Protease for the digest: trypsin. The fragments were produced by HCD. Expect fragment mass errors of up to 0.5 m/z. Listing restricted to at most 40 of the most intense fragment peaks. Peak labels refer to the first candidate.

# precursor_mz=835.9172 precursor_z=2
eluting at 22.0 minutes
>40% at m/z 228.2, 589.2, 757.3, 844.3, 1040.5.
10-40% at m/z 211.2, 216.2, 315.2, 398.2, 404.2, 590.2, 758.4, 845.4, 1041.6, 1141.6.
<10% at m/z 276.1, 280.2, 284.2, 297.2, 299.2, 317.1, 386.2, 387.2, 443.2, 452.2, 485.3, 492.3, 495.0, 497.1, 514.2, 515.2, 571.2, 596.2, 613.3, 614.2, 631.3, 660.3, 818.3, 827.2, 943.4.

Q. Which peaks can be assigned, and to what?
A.
1040.5  y10
589.2  y5
757.3  y7
844.3  y8
228.2  b2
1041.6  y10 13C
1141.6  y11
211.2  b2-NH3
315.2  b3
758.4  y7 13C
845.4  y8 13C
398.2  b4-H2O
590.2  y5 13C
660.3  y6
571.2  y11++ or y5-H2O
613.3  b6-H2O
276.1  y2
631.3  b6
297.2  b3-H2O
492.3  y4
943.4  y9

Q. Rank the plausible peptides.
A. VQSTNTPVSPAPSEEK (confidence 99%)

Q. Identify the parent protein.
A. Ribonuclease R (rnr, O32231), residues 736 to 751.

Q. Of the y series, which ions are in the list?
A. y2, y4, y5, y6, y7, y8, y9, y10 and y11.

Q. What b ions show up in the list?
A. b2, b3 and b6.

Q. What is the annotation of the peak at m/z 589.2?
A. The identity of the m/z 589.2 peak is y5: the last 5 residues (PSEEK), charge 1+.